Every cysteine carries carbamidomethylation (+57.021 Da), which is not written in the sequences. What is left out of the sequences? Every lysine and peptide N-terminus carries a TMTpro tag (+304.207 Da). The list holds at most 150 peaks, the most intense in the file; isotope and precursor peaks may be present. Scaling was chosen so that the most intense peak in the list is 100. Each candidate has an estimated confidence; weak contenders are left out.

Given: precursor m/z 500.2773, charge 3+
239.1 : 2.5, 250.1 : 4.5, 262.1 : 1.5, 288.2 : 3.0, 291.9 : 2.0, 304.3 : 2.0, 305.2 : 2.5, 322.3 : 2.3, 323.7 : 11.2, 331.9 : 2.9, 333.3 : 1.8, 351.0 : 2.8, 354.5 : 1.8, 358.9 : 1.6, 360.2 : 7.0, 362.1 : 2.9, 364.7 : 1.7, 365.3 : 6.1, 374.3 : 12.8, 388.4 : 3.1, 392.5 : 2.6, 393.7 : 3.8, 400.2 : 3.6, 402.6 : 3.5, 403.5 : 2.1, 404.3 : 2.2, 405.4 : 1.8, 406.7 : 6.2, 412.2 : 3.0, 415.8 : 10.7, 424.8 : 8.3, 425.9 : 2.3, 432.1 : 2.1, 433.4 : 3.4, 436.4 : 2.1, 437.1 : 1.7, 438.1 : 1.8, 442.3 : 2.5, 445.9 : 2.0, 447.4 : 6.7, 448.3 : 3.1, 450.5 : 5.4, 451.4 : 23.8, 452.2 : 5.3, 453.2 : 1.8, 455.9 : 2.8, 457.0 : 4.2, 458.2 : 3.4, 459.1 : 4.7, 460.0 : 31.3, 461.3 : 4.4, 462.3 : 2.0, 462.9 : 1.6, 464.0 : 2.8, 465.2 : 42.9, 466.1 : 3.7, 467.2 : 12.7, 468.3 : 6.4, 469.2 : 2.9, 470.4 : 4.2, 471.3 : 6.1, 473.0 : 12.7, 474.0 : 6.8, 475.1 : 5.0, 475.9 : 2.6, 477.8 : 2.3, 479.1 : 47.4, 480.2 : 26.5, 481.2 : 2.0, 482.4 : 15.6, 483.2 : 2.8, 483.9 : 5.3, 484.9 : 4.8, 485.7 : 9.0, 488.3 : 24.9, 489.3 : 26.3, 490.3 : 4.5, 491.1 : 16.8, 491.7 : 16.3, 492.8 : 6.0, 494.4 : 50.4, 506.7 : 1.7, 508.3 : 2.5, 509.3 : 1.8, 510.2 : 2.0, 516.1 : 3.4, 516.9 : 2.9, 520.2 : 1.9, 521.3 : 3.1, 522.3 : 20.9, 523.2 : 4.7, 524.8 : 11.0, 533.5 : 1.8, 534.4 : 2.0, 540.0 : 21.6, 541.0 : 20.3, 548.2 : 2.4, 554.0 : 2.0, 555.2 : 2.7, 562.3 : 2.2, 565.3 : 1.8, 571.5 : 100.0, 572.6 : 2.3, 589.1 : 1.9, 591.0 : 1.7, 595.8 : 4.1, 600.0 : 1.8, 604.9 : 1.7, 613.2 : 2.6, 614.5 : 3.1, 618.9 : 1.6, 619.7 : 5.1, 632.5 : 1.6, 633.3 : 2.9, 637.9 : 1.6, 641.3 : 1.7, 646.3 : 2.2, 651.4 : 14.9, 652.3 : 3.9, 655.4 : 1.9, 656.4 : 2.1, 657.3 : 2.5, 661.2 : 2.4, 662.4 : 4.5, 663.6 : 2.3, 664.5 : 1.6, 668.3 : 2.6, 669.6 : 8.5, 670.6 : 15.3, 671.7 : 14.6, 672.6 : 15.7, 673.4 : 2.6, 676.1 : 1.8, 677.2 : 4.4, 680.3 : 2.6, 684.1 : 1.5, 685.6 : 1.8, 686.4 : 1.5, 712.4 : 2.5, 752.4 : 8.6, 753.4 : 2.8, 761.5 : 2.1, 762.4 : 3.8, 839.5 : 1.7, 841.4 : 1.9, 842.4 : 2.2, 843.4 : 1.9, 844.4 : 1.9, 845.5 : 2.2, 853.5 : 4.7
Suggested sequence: GHM[+15.9949]TTEAK
Confidence: 0.99
Calculated mass: 1497.8107 Da | Matched intensity: 22% | Backbone bonds with an ion: 5 of 7 | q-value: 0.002 | Measured neutral mass: 1497.810 Da | Residues the ladder does not order: G1-M3
What each peak is:
451.4 → y1
522.3 → y2
651.4 → y3
752.4 → y4
853.5 → y5
646.3 → b3
323.7 → b3^2
374.3 → b4^2
424.8 → b5^2
489.3 → b6^2
524.8 → b7^2
415.8 → b5-18^2
494.4 → prec-18^3
452.2 → y1 isotope
523.2 → y2 isotope
652.3 → y3 isotope
753.4 → y4 isotope

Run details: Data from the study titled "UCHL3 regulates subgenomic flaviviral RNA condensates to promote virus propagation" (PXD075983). In terms of species, the sample is from Homo sapiens. The sample: strain: HEK293; material: streptavidin pulldown of cell lysate; extract: biotinylated proteins (BASU proximity labelling, streptavidin enrichment); mixed conditions: ZIKV sfRNA-BoxB or control RNA motif, Zika virus or mock infection. Digestion: trypsin. Spectra were acquired by CID fragmentation; the instrument was Q Exactive HF. MS2 resolution: low (0.5 m/z tolerance).